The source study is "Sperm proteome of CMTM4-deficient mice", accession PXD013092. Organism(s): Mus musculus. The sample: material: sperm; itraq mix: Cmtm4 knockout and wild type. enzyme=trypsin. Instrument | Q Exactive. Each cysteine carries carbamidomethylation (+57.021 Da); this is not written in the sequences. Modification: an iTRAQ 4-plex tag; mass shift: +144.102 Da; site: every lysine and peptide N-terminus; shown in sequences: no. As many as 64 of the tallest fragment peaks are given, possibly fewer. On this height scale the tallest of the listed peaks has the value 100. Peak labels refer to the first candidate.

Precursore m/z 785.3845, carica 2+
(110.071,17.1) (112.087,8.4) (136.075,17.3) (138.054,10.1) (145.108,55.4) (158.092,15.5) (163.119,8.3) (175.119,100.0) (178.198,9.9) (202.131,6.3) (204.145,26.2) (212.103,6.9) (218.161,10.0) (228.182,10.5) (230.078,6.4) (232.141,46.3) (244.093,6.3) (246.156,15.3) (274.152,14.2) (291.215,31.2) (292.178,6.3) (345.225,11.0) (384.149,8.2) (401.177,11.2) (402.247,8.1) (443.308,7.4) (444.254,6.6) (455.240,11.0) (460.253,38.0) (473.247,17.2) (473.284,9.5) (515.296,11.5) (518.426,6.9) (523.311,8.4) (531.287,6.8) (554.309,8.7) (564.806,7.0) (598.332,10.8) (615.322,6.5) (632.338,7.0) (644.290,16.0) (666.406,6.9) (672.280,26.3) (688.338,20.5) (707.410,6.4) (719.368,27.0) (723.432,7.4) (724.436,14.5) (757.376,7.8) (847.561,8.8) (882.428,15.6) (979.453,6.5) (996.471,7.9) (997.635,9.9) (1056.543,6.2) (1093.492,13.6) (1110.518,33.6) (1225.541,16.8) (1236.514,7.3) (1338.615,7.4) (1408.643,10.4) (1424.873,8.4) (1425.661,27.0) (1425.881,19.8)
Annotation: 175.119 (y_1 +R), 531.287 (y_4 +LNE), 632.338 (y_5 +T), 719.368 (y_6 +S), 882.428 (y_7 +Y), 996.471 (y_8 +N), 1110.518 (y_9 +N), 1225.541 (y_10 +D), 1338.615 (y_11 +L), 232.141 (b_1 +S), 345.225 (b_2 +L), 460.253 (b_3 +D), 688.338 (b_5 +NN), 158.092 (y_1-NH3), 401.177 (y_3-NH3), 979.453 (y_8-NH3), 1093.492 (y_9-NH3), 204.145 (a_1), 230.078 (internal-DN), 244.093 (internal-NE), 112.087 (imm R-NH3), 136.075 (imm Y), 145.108 (cleaved tag)
ID: SLDNNYSTLNER
Confidence: high
Chemical formula: C62[13C]3H104N19[15N]O25
Theoretical neutral mass: 1568.7552 Da
Precursor error: -0.5 ppm
Bond coverage: 9 of 11
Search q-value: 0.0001
Protein's organism: Mus musculus
Measured neutral mass: 1568.754 Da
Order not shown by the fragments: L9-E11